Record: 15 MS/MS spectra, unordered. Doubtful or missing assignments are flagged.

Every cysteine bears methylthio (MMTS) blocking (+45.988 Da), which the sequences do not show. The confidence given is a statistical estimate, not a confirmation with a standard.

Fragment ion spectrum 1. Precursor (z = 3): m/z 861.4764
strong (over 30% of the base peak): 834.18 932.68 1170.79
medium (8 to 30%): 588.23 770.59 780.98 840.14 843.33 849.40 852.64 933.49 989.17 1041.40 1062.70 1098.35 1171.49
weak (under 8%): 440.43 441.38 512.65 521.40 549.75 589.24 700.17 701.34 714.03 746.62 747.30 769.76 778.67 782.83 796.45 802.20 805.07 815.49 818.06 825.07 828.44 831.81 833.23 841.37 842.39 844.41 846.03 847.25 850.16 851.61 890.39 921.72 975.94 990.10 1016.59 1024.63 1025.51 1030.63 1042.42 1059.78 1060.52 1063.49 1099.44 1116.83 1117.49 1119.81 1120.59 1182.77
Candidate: QITDM[Oxidation]LPNILSQLGPEGLTQLKR selected as M+1
Certainty: good, 90%
Not ruled out: none close
Peaks accounted for:
y9: 1041.40
y10: 1098.35
y17^2: 932.68
y18^2: 989.17
y19^2: 1062.70
y21^2: 1170.79
y21^3: 780.98
b5-NH3: 588.23
b6-H2O: 700.17
y14^2 or b14^2: 770.59
b5-NH3 M+1: 589.24
y10 M+1: 1099.44

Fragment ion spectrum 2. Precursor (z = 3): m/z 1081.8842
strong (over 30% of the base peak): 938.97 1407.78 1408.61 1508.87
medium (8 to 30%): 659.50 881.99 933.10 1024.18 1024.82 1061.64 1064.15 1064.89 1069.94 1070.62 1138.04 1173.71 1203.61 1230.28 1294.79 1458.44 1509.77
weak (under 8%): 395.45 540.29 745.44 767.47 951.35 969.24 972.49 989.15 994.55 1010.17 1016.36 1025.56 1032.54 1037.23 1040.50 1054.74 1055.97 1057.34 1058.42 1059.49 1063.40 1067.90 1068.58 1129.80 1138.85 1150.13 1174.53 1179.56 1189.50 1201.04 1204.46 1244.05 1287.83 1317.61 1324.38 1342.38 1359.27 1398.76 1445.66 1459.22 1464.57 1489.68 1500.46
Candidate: QVTTPEEIAQVATISAN[Deamidated]GDGAIGNLISDAMKK
Certainty: good, 85%
Not ruled out: none close
Peaks accounted for:
y13^2: 659.50
y15: 1489.68
y15^2: 745.44
y18^2: 881.99
y20^2: 989.15
y21^2: 1024.82
y23^2: 1138.04
y24^2: 1173.71
y25^2: 1230.28
y26^2: 1294.79
y27^2: 1359.27
y28^2: 1407.78
y29^2: 1458.44
y30^2: 1508.87
b11-NH3: 1179.56
y19^2 or y28^3: 938.97

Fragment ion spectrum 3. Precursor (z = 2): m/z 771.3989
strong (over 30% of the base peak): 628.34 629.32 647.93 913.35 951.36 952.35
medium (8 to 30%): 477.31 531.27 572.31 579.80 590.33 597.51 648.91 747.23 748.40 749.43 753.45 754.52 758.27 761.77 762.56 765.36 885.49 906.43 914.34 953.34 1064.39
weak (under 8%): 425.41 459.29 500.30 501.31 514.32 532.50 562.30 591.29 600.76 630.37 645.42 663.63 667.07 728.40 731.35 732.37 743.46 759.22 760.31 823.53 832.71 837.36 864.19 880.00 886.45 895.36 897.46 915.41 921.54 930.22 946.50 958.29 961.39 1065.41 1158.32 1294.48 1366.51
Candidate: FVTEIWHPNIER selected as M+1
Certainty: firm, 99%
Not ruled out: none close
Peaks accounted for:
y4: 531.27
y5: 628.34
y6: 765.36
y7: 951.36
y8: 1064.39
y9^2: 597.51
y10: 1294.48
y10^2: 647.93
b4: 477.31
b5: 590.33
b7: 913.35
b11: 1366.51
y4-NH3: 514.32
y6-H2O: 747.23
b4-H2O: 459.29
b5-H2O: 572.31
b6-H2O: 758.27
b7-H2O: 895.36
a5: 562.30
a7: 885.49
p-H2O^2: 761.77
y5 M+1: 629.32
y6-H2O M+1: 748.40
b7 M+1: 914.34
y7 M+1: 952.35
y8 M+1: 1065.41

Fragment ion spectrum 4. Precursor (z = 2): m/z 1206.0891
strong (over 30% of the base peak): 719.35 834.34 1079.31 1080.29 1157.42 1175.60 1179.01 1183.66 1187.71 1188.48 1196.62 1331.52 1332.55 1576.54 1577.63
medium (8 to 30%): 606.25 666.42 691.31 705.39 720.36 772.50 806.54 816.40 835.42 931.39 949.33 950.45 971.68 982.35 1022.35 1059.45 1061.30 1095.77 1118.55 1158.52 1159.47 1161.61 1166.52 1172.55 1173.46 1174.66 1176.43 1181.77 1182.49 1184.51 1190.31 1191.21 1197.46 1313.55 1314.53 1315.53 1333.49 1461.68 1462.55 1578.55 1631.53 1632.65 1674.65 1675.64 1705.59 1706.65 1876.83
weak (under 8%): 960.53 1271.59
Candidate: YGFTHISTGDLLRDEVASGSER selected as M+1
Certainty: firm, 99%
Not ruled out: none close
Peaks accounted for:
y7: 705.39
y8: 834.34
y9: 949.33
y12: 1331.52
y12^2: 666.42
y18^2: 971.68
y20^2: 1095.77
b6: 719.35
b7: 806.54
b10: 1079.31
b13: 1461.68
b14: 1576.54
b15: 1705.59
b21^2: 1118.55
y8-H2O: 816.40
y9-H2O: 931.39
y12-H2O: 1313.55
y16-NH3: 1674.65
b10-H2O: 1061.30
a6: 691.31
y6 or b5: 606.25
p-H2O^2: 1196.62
b6 M+1: 720.36
y8 M+1: 835.42
y9 M+1: 950.45
b10 M+1: 1080.29
y12-H2O M+1: 1314.53
y12 M+1: 1332.55
b13 M+1: 1462.55
b14 M+1: 1577.63
y16-NH3 M+1: 1675.64
b15 M+1: 1706.65

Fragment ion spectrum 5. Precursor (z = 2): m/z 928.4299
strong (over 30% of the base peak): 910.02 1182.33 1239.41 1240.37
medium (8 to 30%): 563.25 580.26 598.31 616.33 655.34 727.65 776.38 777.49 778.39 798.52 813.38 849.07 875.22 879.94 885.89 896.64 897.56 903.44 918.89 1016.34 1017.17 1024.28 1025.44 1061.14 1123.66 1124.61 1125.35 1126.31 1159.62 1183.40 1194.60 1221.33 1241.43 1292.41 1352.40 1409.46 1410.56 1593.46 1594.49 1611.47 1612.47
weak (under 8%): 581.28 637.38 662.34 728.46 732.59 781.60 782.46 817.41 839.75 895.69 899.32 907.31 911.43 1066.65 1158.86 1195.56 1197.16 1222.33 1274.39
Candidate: GTTWGIGGTCVNVGCIPK selected as M+1
Certainty: firm, 99%
Not ruled out: none close
Peaks accounted for:
y6: 662.34
y8: 875.22
y9: 1024.28
y10: 1125.35
y11: 1182.33
y12: 1239.41
y13: 1352.40
y14: 1409.46
y17^2: 899.32
b13: 1292.41
b16: 1611.47
y12-H2O: 1221.33
y16-H2O^2: 839.75
b13-H2O: 1274.39
b16-H2O: 1593.46
y5 or y10^2: 563.25
p-H2O^2: 918.89
y9 M+1: 1025.44
y10 M+1: 1126.31
y11 M+1: 1183.40
y12 M+1: 1240.37
y14 M+1: 1410.56
b16 M+1: 1612.47

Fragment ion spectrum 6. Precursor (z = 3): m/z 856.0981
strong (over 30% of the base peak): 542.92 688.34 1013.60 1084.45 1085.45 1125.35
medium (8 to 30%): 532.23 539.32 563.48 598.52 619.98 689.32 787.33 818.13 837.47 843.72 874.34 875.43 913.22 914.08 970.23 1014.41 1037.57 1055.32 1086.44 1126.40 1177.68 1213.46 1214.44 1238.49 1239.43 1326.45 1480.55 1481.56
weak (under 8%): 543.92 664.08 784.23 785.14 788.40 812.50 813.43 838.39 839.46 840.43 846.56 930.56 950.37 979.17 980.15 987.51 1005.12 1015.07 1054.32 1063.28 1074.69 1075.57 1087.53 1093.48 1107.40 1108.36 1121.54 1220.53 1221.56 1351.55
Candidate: LPDNVSLEEGALLEPLSVGVHACR selected as M+2
Certainty: firm, 98%
Not ruled out: none close
Peaks accounted for:
y4: 532.23
y6: 688.34
y7: 787.33
y8: 874.34
y9: 987.51
y10: 1084.45
y10^2: 542.92
y11: 1213.46
y12: 1326.45
y12^2: 664.08
y15^2: 784.23
y17^2: 913.22
y19^2: 1013.60
y20^2: 1063.28
y22^2: 1177.68
b5: 539.32
b11: 1125.35
b12: 1238.49
b12^2: 619.98
b13: 1351.55
b14: 1480.55
b11-H2O: 1107.40
b11-NH3: 1108.36
b12-H2O: 1220.53
b12-NH3: 1221.56
y18^2 or y9-NH3: 970.23
y6 M+1: 689.32
y7 M+1: 788.40
y8 M+1: 875.43
b11 M+1: 1126.40
y11 M+1: 1214.44
b12 M+1: 1239.43
b14 M+1: 1481.56

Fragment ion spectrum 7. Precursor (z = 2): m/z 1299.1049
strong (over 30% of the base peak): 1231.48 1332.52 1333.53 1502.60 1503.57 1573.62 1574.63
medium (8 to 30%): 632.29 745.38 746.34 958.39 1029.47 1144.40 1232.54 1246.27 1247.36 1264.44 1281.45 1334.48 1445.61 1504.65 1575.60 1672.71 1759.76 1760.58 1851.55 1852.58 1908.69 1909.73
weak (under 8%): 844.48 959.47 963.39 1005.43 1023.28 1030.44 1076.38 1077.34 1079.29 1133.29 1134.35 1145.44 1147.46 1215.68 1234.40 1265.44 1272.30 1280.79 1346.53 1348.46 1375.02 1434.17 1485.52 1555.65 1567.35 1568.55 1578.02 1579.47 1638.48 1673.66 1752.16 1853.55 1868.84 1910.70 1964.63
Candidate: LNDDMVCSVAGITSDANVLTNELR selected as M+1
Certainty: firm, 98%
Not ruled out: none close
Peaks accounted for:
y5: 632.29
y6: 745.38
y7: 844.48
y8: 958.39
y9: 1029.47
y10: 1144.40
y11: 1231.48
y12: 1332.52
y13: 1445.61
y14: 1502.60
y15: 1573.62
y16: 1672.71
y17: 1759.76
y18: 1908.69
b9: 1023.28
b12: 1264.44
b16: 1638.48
b18: 1851.55
b19: 1964.63
y14-NH3: 1485.52
y15-H2O: 1555.65
b10-H2O: 1076.38
b10-NH3: 1077.34
b11-H2O: 1133.29
b12-H2O: 1246.27
b13-NH3: 1348.46
y6 M+1: 746.34
y8 M+1: 959.47
y9 M+1: 1030.44
y10 M+1: 1145.44
y11 M+1: 1232.54
b12 M+1: 1265.44
y12 M+1: 1333.53
y14 M+1: 1503.57
y15 M+1: 1574.63
y16 M+1: 1673.66
y17 M+1: 1760.58
b18 M+1: 1852.58
y18 M+1: 1909.73

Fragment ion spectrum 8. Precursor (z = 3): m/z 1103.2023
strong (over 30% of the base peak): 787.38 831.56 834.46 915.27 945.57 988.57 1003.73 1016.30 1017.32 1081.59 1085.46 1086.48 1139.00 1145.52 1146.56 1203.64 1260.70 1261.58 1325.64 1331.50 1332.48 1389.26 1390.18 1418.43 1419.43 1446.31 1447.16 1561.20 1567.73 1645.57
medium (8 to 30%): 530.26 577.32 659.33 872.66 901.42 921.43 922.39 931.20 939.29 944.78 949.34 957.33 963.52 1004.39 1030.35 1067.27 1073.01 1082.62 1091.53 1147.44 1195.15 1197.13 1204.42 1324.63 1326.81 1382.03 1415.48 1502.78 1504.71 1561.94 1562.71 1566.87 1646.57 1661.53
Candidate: GKNDLEEDESGKLFVGGLSWETQQENLQR selected as M+1
Certainty: firm, 99%
Not ruled out: none close
Peaks accounted for:
y4: 530.26
y5: 659.33
y6: 787.38
y7: 915.27
y8: 1016.30
y9: 1145.52
y10: 1331.50
y11: 1418.43
y14: 1645.57
y15^2: 872.66
y18^2: 1067.27
y20^2: 1139.00
y21^2: 1203.64
y23^2: 1325.64
y24^2: 1390.18
y25^2: 1447.16
y26^2: 1504.71
y27^2: 1561.20
b8: 901.42
b9: 1030.35
b13: 1415.48
b14: 1562.71
b15: 1661.53
b15^2: 831.56
b18^2: 944.78
b19^2: 988.57
b20^2: 1081.59
b23^2: 1260.70
b24^2: 1324.63
b25^2: 1389.26
b27^2: 1502.78
b28^2: 1566.87
b20-NH3^2 or b20-H2O^2: 1073.01
y8 M+1: 1017.32
y10 M+1: 1332.48
y11 M+1: 1419.43
y14 M+1: 1646.57

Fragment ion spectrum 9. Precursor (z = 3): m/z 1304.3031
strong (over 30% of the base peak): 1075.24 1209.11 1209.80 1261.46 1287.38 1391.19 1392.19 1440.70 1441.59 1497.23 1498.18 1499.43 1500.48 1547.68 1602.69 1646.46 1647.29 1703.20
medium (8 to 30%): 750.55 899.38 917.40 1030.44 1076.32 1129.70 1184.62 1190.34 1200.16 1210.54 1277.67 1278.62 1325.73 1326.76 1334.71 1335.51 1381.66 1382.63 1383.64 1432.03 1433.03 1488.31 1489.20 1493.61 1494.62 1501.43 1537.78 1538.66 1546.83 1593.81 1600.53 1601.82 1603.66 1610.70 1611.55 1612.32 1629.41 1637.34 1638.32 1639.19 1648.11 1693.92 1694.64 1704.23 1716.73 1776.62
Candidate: ATADFIAQVIVLNHPGQISNGYTPVLDCHTAHIACK selected as M+1
Certainty: firm, 99%
Not ruled out: none close
Peaks accounted for:
y10: 1190.34
y13^2: 750.55
y14: 1600.53
y22^2: 1209.11
y23^2: 1277.67
y24^2: 1334.71
y25^2: 1391.19
y26^2: 1440.70
y27^2: 1497.23
y28^2: 1546.83
y29^2: 1610.70
y30^2: 1646.46
y31^2: 1703.20
y32^2: 1776.62
b9: 917.40
b10: 1030.44
b11: 1129.70
b14: 1493.61
b31^2: 1647.29
b9-H2O: 899.38
y9 or b30^3: 1075.24
b14 M+1: 1494.62

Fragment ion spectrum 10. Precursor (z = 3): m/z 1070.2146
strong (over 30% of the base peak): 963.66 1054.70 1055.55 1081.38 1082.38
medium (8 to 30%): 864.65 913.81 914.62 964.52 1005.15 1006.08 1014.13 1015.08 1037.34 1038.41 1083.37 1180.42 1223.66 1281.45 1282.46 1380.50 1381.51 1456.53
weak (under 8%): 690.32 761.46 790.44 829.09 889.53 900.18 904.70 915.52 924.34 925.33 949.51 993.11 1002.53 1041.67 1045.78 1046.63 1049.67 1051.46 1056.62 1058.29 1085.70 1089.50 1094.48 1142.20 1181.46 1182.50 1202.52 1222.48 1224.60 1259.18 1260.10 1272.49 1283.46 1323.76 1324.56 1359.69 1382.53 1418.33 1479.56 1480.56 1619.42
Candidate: MKETAEAYLGKPVTHAVVTVPAYFNDAQR selected as M+2
Certainty: good, 95%
Not ruled out: none close
Peaks accounted for:
y9: 1081.38
y10: 1180.42
y11: 1281.45
y12: 1380.50
y13: 1479.56
y18^2: 993.11
y21^2: 1142.20
y22^2: 1223.66
y23^2: 1259.18
y24^2: 1323.76
b6: 690.32
b8: 924.34
b9: 1037.34
b10: 1094.48
b11: 1222.48
b16^2: 864.65
b17^2: 913.81
b18^2: 963.66
b19^2: 1014.13
b19-H2O^2: 1005.15
b20-H2O^2: 1054.70
b8 M+1: 925.33
b9 M+1: 1038.41
y9 M+1: 1082.38
y10 M+1: 1181.46
y11 M+1: 1282.46
y12 M+1: 1381.51
y13 M+1: 1480.56

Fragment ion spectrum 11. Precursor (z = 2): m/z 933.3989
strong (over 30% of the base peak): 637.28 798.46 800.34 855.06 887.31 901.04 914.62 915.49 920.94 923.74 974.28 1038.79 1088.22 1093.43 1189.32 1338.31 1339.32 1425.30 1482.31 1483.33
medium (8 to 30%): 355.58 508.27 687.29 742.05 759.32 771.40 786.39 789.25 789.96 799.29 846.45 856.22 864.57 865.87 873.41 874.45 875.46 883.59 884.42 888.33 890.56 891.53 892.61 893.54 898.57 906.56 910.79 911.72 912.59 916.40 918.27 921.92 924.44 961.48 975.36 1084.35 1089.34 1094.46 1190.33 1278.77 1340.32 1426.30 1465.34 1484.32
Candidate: VGLIGSCTNSSYEDM[Oxidation]AR selected as M+1
Certainty: firm, 99%
Not ruled out: none close
Peaks accounted for:
y4: 508.27
y5: 637.28
y6: 800.34
y7: 887.31
y8: 974.28
y9: 1088.22
y10: 1189.32
y11: 1338.31
y12: 1425.30
y13: 1482.31
y14^2: 798.46
y15^2: 855.06
y13-NH3: 1465.34
b8-H2O: 759.32
p-H2O^2: 923.74
y7 M+1: 888.33
y8 M+1: 975.36
y9 M+1: 1089.34
y10 M+1: 1190.33
y11 M+1: 1339.32
y12 M+1: 1426.30
y13 M+1: 1483.33

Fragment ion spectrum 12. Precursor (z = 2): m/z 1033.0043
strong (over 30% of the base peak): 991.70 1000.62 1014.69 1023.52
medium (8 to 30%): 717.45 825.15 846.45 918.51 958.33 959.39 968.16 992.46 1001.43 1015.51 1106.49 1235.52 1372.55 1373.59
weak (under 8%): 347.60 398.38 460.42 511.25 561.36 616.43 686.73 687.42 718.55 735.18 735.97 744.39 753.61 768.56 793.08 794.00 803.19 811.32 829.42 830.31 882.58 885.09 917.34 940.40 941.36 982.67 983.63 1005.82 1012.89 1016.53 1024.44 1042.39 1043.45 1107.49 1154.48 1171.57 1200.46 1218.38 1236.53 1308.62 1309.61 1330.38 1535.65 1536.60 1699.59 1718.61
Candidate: EGNDLYHEM[Oxidation]IETGVISLK selected as M+1
Certainty: firm, 99%
Not ruled out: none close
Peaks accounted for:
y4: 460.42
y6: 616.43
y7: 717.45
y8: 846.45
y10: 1106.49
y11: 1235.52
y12: 1372.55
y12^2: 686.73
y13: 1535.65
y13^2: 768.56
y14^2: 825.15
y15^2: 882.58
y17^2: 968.16
b8: 958.33
b10: 1218.38
b5-H2O: 511.25
b7-H2O: 811.32
b8-H2O: 940.40
b10-H2O: 1200.46
b11-NH3: 1330.38
b15-H2O: 1699.59
p-H2O^2: 1023.52
y7 M+1: 718.55
y10 M+1: 1107.49
y11 M+1: 1236.53
y12 M+1: 1373.59
y13 M+1: 1536.60

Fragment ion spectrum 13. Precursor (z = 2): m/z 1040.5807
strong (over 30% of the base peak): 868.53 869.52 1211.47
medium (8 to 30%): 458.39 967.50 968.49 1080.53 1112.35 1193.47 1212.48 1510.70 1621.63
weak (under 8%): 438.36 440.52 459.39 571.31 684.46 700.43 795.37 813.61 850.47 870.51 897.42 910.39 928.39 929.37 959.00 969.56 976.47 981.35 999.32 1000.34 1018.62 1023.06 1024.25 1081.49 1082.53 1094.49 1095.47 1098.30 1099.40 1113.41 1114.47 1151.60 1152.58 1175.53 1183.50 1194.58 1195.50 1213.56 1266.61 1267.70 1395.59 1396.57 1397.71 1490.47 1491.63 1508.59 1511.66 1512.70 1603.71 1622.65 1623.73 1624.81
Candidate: LGLGDIDEDALVPTVIPTLK selected as M+1
Certainty: firm, 99%
Not ruled out: none close
Peaks accounted for:
y4: 458.39
y5: 571.31
y8: 868.53
y9: 967.50
y10: 1080.53
y11: 1151.60
y12: 1266.61
y13: 1395.59
y14: 1510.70
b9: 928.39
b10: 999.32
b11: 1112.35
b12: 1211.47
b15: 1508.59
b16: 1621.63
y8-H2O: 850.47
b9-H2O: 910.39
b10-H2O: 981.35
b11-H2O: 1094.49
b12-H2O: 1193.47
b16-H2O: 1603.71
a12: 1183.50
y4 M+1: 459.39
y8 M+1: 869.52
b9 M+1: 929.37
y9 M+1: 968.49
b10 M+1: 1000.34
y10 M+1: 1081.49
b11-H2O M+1: 1095.47
b11 M+1: 1113.41
y11 M+1: 1152.58
b12-H2O M+1: 1194.58
b12 M+1: 1212.48
y12 M+1: 1267.70
y13 M+1: 1396.57
y14 M+1: 1511.66
b16 M+1: 1622.65

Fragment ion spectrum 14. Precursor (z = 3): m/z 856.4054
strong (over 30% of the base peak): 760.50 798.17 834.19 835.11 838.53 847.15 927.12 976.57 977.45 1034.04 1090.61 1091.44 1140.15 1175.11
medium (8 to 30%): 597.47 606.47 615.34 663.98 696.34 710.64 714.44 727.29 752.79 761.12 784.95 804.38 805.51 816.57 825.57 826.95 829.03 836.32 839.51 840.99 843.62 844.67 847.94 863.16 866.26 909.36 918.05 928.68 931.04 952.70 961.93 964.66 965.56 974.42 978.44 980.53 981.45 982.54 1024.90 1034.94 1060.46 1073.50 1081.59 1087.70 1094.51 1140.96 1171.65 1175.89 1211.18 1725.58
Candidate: SSIVLDVKPWDDETDMKEMEAK selected as M+1
Certainty: firm, 99%
Not ruled out: none close
Peaks accounted for:
y7: 866.26
y8: 981.45
y10^2: 606.47
y11^2: 663.98
y14^2: 863.16
y15^2: 927.12
y16^2: 976.57
y17^2: 1034.04
y18^2: 1090.61
y19^2: 1140.15
y19^3: 760.50
y20^3: 798.17
b6: 615.34
b7: 714.44
b17^2: 980.53
b20^2: 1175.11
y13-H2O^2: 805.51
b7-H2O: 696.34
b8-NH3: 825.57
y8 M+1: 982.54

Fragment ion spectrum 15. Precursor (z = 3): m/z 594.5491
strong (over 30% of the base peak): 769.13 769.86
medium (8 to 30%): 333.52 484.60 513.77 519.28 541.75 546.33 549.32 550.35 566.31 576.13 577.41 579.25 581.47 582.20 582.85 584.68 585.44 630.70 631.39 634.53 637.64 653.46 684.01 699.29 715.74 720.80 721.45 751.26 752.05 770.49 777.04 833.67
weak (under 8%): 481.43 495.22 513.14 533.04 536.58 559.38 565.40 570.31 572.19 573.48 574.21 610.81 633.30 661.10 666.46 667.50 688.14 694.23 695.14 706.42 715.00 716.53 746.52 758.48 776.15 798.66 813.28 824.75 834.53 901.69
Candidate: CDTFWNCWNGEASR selected as M+1
Certainty: fair, 80%
Not ruled out: none close
Peaks accounted for:
y5: 519.28
y6: 633.30
y8^2: 484.60
y9^2: 541.75
b4: 513.14
b5: 699.29
b6: 813.28
b4-H2O: 495.22

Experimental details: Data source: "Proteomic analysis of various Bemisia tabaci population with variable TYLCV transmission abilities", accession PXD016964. This one is from Bemisia tabaci. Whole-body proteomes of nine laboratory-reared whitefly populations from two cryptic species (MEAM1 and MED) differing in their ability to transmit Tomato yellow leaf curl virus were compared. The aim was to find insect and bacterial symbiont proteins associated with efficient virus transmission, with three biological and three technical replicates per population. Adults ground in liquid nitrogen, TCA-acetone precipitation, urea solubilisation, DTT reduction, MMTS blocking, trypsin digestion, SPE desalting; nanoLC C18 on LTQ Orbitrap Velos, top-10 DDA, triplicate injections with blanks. Conditions of this sample: material: whole adult insects; medium: cotton seedlings. Proteins were digested with trypsin. Instrument used: LTQ Orbitrap Velos. Fragment tolerance: 0.5 m/z.